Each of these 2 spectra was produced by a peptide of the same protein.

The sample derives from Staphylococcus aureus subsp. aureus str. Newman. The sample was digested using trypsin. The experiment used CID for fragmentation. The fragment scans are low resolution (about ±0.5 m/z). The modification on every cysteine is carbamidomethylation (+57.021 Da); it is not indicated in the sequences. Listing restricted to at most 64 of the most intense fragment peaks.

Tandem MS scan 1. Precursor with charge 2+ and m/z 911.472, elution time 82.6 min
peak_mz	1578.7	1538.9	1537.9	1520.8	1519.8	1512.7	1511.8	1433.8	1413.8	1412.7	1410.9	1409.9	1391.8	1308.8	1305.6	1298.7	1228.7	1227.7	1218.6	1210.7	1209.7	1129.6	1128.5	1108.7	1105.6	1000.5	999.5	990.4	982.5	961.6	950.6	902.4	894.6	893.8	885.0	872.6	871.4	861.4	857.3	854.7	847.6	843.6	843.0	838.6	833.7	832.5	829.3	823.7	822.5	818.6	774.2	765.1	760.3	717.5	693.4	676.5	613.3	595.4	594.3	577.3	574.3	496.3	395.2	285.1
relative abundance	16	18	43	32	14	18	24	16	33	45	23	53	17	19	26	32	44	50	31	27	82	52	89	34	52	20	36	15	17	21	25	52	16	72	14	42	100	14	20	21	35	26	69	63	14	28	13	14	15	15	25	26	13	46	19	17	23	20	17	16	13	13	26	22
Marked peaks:
ion	m/z
y6	717.5
y7 +D	832.5
y8 +E	961.6
y9 +F	1108.7
y10 +T	1209.7
y11 +V	1308.8
y12 +T	1409.9
y13 +Q	1537.9
y14^2 +F	843.0
b2 +HF	285.1
b5 +QTV	613.3
b7 +TF	861.4
b8 +E	990.4
b9 +D	1105.6
b10 +L	1218.6
b11 +S	1305.6
b12 +K	1433.8
b13^2 +L	774.2
b14^2 +E	838.6
y12-18	1391.8
y13-18	1519.8
b3-18	395.2
b4-18	496.3
b5-18	595.4
p-18^2	902.4
y7 M+1	833.7
y10 M+1	1210.7
y12 M+1	1410.9
y13 M+1	1538.9
Possible identities:
* HFQTVTFEDLSKLEK: 99%

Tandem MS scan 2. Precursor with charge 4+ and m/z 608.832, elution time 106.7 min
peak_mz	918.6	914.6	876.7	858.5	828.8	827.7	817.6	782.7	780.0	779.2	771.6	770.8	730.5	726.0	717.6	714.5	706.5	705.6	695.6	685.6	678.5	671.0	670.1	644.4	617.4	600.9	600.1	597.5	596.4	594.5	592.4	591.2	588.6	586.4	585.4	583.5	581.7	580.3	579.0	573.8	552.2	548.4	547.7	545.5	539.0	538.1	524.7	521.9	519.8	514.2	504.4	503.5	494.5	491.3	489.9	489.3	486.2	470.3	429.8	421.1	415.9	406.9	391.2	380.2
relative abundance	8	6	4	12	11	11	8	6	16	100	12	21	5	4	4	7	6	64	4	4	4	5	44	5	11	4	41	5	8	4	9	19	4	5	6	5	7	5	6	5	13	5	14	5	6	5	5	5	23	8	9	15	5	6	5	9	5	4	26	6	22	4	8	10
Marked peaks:
ion	m/z
y6	644.4
y7^2 +H	391.2
y13^2	705.6
y14^2 +F	779.2
y14^3	519.8
y15^2 +V	828.8
b7-18	858.5
y10^2 or b9^2	547.7
b5-18 or b10-18^2	596.4
y12^2 or b11^2	670.1
Possible identities:
* EKKIDYVFADELLSHVSPTIK: 99%

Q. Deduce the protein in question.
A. Formimidoylglutamase (hutG, A6QJH5).

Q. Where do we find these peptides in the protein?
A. HFQTVTFEDLSKLEK (25-39), EKKIDYVFADELLSHVSPTIK (204-224).

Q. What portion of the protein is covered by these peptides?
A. The protein has 311 residues and they cover 36 of them (12%).